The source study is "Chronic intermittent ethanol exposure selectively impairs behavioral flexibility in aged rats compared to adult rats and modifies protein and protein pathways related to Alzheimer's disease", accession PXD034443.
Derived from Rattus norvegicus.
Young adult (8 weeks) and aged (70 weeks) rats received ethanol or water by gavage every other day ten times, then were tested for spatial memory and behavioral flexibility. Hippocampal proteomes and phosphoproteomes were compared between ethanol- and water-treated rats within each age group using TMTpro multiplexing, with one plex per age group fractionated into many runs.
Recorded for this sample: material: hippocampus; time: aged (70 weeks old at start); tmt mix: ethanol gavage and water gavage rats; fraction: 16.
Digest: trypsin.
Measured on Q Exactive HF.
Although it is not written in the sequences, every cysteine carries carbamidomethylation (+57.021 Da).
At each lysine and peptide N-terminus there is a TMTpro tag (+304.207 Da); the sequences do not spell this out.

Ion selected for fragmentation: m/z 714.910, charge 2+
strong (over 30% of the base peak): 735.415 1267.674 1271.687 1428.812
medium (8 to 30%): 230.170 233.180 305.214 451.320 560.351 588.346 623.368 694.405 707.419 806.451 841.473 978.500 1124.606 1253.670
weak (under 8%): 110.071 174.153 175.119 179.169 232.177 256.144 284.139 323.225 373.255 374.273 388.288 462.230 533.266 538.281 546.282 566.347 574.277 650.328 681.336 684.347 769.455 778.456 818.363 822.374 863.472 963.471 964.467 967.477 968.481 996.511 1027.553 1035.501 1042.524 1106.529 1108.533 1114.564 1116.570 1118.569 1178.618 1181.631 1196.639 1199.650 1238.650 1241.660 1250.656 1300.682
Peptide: PWFAGDK
How sure: 99%
Mods: only the fixed ones
Calculated mass: 1427.8058 Da
Share of listed intensity explained: 53%
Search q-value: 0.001
Measured neutral mass: 1427.805 Da
Termini: one end was not made by the enzyme
Residues whose order the peaks leave open: none
Peak annotations: prec at 1428.812, b3 at 735.415, y4 at 694.405, y3 at 623.368, y1 at 451.320, y5 at 841.473, b2 at 588.346, cleaved tag at 305.214, b4 at 806.451, b6 at 978.500, a2 at 560.351, a3 at 707.419, y6 at 1027.553, y2 at 566.347, b5 at 863.472, a4 at 778.456, a1 at 374.273